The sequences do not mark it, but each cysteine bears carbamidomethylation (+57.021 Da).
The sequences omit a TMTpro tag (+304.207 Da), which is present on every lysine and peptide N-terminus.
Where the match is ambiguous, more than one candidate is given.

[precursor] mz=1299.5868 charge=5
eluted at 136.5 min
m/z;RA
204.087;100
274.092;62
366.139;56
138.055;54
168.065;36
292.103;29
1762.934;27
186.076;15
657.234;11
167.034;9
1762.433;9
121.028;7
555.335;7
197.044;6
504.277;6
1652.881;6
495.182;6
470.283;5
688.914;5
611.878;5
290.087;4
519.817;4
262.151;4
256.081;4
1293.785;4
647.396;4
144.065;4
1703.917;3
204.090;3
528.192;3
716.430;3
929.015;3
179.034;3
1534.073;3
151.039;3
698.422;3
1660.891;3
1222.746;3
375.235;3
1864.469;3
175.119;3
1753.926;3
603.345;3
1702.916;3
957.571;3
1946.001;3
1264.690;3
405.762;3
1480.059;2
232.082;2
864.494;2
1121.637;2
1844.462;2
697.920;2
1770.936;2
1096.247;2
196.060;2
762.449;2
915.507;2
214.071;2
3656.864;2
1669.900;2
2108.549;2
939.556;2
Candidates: {"VVHAVEVALATFNAESNGSYLQLVEISR with an N-glycan of about 3172 Da, composition not settled, taking the precursor as the M+1 isotope peak": 0.90}
Observed mass: 6492.898 Da
Peak identities:
* 204.087 = HexNAc
* 366.139 = HexHexNAc
* 138.055 = HexNAc fragment
* 168.065 = HexNAc-2H2O
* 1762.934 = Y1^2+ isotope
* 186.076 = HexNAc-H2O
* 1762.433 = Y1^2+
* 555.335 = b8^2+
* 504.277 = y4
* 470.283 = b6^2+
* 688.914 = b11-18^2+
* 611.878 = b9^2+
* 519.817 = b7^2+
* 262.151 = y2
* 1293.785 = b10
* 647.396 = b10^2+
* 144.065 = HexNAc fragment
* 528.192 = Hex2HexNAc
* 716.430 = y6
* 698.422 = y6-18
* 1660.891 = Y0^2+
* 1222.746 = b9
* 375.235 = y3
* 175.119 = y1
* 603.345 = y5
* 957.571 = y8
* 1264.690 = y11
* 405.762 = b5^2+
* 697.920 = b11^2+
* 762.449 = b12-18^2+
* 939.556 = b6

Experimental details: This one is from Homo sapiens. Experimental condition: strain: Panc 04.03; material: pancreatic cancer cells. The protease here was trypsin. MS instrument: Orbitrap Exploris 480 | fragmentation: HCD.